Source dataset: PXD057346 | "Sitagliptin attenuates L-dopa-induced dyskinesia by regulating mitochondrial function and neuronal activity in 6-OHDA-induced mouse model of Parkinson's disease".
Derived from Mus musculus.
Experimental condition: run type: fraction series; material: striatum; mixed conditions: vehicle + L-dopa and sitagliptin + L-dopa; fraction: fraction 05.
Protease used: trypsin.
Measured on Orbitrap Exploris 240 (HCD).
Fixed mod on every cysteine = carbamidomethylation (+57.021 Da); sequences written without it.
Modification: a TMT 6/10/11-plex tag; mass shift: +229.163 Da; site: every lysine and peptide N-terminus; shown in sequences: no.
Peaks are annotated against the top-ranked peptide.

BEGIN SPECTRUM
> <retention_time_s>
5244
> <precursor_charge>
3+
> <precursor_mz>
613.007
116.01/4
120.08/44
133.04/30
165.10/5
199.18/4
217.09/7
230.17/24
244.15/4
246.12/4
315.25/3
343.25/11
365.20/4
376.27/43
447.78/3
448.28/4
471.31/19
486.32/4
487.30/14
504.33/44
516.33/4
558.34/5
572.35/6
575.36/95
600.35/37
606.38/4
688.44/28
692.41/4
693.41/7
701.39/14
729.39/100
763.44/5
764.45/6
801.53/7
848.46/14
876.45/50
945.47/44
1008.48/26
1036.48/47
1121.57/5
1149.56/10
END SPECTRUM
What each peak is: {"376.27": "y1+", "504.33": "y2+", "575.36": "y3+", "688.44": "y4+", "801.53": "y5+", "343.25": "b1+", "471.31": "b2+", "600.35": "b3+", "729.39": "b4+", "876.45": "b5+", "1036.48": "b6+", "1149.56": "b7+", "486.32": "y2-H2O+", "487.30": "y2-NH3+", "244.15": "y2-NH3++", "558.34": "y3-NH3+", "315.25": "a1+", "572.35": "a3+", "701.39": "a4+", "848.46": "a5+", "1008.48": "a6+", "1121.57": "a7+", "120.08": "F immonium", "133.04": "C(cam) immonium", "230.17": "intact tag"}
Possible identities: {"LQEEFCLIAQK": 0.99}
Modifications: only the fixed ones | Monoisotopic mass: 1836.0221 Da | Matched intensity: 86% | Observed mass: 1835.999 Da | Residues the ladder does not order: none
Likely co-fragmented peptide: YVISAIPPALGM[Oxidation]K (3+), giving b4+ 692.41, y4+ 693.41, b5+ 763.44, y5+ 764.45